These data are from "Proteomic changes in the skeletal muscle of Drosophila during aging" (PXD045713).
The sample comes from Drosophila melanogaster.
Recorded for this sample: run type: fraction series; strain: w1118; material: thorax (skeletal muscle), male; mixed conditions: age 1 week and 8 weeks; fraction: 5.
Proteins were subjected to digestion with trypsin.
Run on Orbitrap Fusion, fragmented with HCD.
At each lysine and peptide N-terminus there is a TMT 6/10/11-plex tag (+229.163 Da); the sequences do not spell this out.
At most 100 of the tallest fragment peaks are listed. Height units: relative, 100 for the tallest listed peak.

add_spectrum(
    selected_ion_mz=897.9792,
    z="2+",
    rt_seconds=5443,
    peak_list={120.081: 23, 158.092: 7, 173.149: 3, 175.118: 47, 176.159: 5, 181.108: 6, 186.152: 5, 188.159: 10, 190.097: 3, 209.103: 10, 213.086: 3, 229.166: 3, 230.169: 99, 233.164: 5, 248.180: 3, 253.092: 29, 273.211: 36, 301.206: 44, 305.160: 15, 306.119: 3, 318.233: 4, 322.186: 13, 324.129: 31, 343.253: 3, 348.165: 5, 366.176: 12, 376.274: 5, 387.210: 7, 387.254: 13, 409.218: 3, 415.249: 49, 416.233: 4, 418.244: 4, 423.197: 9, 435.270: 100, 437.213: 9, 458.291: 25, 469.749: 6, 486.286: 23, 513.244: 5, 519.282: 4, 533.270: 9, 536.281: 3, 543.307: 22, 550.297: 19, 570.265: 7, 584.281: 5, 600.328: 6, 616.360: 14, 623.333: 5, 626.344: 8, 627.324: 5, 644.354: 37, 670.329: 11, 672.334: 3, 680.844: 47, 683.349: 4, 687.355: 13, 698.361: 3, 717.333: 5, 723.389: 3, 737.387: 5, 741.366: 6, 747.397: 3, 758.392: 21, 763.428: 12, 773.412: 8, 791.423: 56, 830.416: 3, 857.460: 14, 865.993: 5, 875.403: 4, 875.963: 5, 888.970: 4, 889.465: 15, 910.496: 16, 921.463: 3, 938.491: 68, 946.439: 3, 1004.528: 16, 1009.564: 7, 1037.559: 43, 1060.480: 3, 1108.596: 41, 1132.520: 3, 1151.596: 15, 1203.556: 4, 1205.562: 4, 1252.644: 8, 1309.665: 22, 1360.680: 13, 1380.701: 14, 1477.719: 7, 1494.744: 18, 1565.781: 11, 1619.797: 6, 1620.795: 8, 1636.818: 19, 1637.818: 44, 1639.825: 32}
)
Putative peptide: ANAGTFFVAHDIFR
Certainty: 99%
Molecular formula: C81[13C]4H124N21[15N]O21
Calculated monoisotopic mass: 1793.9416 Da
Precursor error: +1.3 ppm
Explained intensity: 82%
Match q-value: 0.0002
Species: Drosophila melanogaster
Measured neutral mass: 1793.944 Da
Residues whose order the peaks leave open: none
Fragment annotation: 120.08: imm(F); 158.09: y1-NH3; 175.12: y1; 181.11: internal-AH-CO; 209.10: internal-AH; 230.17: tag ion; 253.09: internal-HD; 273.21: a1; 301.21: b1; 305.16: y2-NH3; 322.19: y2; 324.13: internal-AHD; 366.18: internal-HDI; 387.25: a2; 415.25: b2; 418.24: y3-NH3; 423.20: internal-VAHD; 435.27: y3; 437.21: internal-AHDI; 458.29: a3; 486.29: b3; 513.24: internal-HDIF; 533.27: y4-NH3; 543.31: b4; 550.30: y4; 616.36: a5; 623.33: b10++; 626.34: b5-H2O; 627.32: b5-NH3; 644.35: b5; 670.33: y5-NH3; 672.33: b11-NH3++; 680.84: b11++; 687.36: y5; 737.39: b12++; 741.37: y6-NH3; 758.39: y6; 763.43: a6; 773.41: b6-H2O; 791.42: b6; 857.46: y7; 888.97: precursor-H2O++; 889.47: precursor-NH3++; 910.50: a7; 921.46: b7-NH3; 938.49: b7; 1004.53: y8; 1009.56: a8; 1037.56: b8; 1108.60: b9; 1151.60: y9; 1252.64: y10; 1309.67: y11; 1360.68: b11; 1380.70: y12; 1477.72: y13-NH3; 1494.74: y13